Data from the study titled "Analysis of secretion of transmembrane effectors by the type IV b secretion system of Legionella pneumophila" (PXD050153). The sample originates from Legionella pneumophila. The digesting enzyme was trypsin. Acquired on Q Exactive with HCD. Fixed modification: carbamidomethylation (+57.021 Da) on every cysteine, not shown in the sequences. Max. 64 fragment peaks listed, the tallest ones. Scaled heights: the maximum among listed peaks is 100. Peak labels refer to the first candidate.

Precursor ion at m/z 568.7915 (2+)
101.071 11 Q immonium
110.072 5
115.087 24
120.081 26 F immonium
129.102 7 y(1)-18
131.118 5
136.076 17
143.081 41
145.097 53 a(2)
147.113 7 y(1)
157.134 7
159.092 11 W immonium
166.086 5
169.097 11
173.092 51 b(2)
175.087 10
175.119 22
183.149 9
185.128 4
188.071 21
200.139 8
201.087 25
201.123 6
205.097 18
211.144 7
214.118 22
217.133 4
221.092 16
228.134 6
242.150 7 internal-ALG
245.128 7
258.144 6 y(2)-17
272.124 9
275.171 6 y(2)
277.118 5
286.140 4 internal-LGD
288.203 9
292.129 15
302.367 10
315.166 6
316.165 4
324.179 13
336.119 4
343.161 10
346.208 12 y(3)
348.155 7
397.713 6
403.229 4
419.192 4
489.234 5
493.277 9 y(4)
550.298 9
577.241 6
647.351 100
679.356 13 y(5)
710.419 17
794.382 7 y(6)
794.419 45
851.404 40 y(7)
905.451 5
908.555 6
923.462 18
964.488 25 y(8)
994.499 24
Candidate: TALGDWFAQK
How sure: very strong
Modifications: none
Formula: C53H77N13O15
Share of listed intensity explained: 31%
Bond coverage: 8 of 9
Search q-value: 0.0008
Observed mass: 1135.568 Da
Residues the ladder does not order: T1-A2